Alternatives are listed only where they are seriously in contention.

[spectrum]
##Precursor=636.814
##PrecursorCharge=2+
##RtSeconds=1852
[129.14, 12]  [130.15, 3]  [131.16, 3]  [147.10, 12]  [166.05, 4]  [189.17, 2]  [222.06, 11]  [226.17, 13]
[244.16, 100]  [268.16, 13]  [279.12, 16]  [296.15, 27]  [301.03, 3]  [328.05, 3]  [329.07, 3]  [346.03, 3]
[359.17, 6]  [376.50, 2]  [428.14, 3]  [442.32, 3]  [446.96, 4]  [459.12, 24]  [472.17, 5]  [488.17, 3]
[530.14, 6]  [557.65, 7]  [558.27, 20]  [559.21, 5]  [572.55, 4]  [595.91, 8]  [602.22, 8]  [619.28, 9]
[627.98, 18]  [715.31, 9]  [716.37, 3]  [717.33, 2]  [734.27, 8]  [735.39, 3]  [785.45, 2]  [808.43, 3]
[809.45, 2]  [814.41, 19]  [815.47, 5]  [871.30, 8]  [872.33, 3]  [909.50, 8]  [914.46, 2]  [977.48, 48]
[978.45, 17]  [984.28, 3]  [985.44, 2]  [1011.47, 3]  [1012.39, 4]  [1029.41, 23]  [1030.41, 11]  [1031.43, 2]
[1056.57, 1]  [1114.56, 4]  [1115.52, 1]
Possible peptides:
  (cam)-THYVINEDPK - likely
  TH(cam)YVINEDPK - long shot
Precursor neutral mass: 1271.613 Da
Peak annotations for the leading candidate: y1+ (147.10); y2+ (244.16); y3+ (359.17); y4+ (488.17); y5+ (602.22); y6+ (715.31); y7+ (814.41); y8+ (977.48); y9+ (1114.56); b2+ (296.15); b3+ (459.12); b4+ (558.27); b6+ (785.45); b7+ (914.46); b8+ (1029.41); y1-H2O+ (129.14); y2-H2O+ (226.17); b2-NH3+ (279.12); b8-H2O+ (1011.47); b8-NH3+ (1012.39); a1+ (131.16); a2+ (268.16); prec-H2O++ (627.98); b4+ 13C (559.21); y6+ 13C (716.37); y7+ 13C (815.47); y8+ 13C (978.45); b8+ 13C (1030.41); y9+ 13C (1115.52)

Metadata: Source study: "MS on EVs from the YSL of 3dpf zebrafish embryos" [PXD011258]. Organism(s): Danio rerio. Conditions of this sample: material: extracellular vesicles. For digestion, trypsin was used. The measurements used LTQ Orbitrap as the mass spectrometer and HCD for fragmentation. Fragment masses are of low resolution, good to about 0.5 m/z.